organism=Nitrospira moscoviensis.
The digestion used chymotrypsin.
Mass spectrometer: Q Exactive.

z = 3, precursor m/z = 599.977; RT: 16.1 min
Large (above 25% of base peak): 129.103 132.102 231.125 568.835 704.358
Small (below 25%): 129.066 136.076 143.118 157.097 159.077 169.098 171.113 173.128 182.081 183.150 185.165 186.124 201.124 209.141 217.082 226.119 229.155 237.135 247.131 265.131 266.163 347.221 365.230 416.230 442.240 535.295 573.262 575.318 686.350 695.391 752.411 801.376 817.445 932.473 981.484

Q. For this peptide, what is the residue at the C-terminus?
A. Leucine or isoleucine [L/I].

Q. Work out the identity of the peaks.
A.
- 132.102: y(1) +L
- 247.131: y(2) +D
- 575.318: y(5) +RAT
- 704.358: y(6) +E
- 817.445: y(7) +L
- 932.473: y(8) +D
- 266.163: b(2) +KH
- 365.230: b(3) +V
- 695.391: b(7)
- 752.411: b(8) +G
- 981.484: b(10) +ND
- 686.350: y(6)-H2O
- 347.221: b(3)-H2O

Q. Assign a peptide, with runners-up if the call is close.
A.
1. KHVTTGAGNDLERATDL (99%)

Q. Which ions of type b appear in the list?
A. b2, b3, b7, b8 and b10.